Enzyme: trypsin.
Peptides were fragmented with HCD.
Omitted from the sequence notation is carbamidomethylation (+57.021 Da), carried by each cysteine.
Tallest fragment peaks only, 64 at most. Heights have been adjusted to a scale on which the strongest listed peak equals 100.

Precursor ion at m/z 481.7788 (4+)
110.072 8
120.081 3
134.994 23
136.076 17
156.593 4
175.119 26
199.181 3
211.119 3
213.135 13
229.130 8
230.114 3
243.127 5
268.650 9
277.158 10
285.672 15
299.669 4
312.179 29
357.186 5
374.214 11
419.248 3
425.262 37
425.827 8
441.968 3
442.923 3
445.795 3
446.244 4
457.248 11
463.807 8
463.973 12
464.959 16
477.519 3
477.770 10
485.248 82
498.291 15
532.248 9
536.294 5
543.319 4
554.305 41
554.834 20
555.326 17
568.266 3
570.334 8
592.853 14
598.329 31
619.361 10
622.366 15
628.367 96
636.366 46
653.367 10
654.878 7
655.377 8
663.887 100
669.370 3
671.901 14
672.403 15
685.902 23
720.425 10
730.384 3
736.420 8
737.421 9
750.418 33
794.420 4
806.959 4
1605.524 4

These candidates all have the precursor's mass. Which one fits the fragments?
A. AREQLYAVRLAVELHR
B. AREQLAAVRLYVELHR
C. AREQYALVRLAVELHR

Best fit: B
Matched b and y ions stand at 20 for A, 26 for B and 16 for C.

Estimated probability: 99%
Assigned peaks: 175.119 y1, 312.179 y2, 156.593 y2^2, 425.262 y3, 213.135 y3^2, 554.305 y4, 653.367 y5, 543.319 y8^2, 592.853 y9^2, 628.367 y10^2, 419.248 y10^3, 663.887 y11^2, 442.923 y11^3, 720.425 y12^2, 357.186 b3, 485.248 b4, 243.127 b4^2, 598.329 b5, 299.669 b5^2, 669.370 b6, 498.291 b9^2, 554.834 b10^2, 636.366 b11^2, 685.902 b12^2, 750.418 b13^2, 806.959 b14^2, 536.294 y4-H2O, 268.650 y4-H2O^2, 619.361 y10-H2O^2, 654.878 y11-H2O^2, 655.377 y11-NH3^2, 211.119 b2-NH3, 570.334 a5, 477.519 p-NH3^4, 110.072 immonium H, 136.076 immonium Y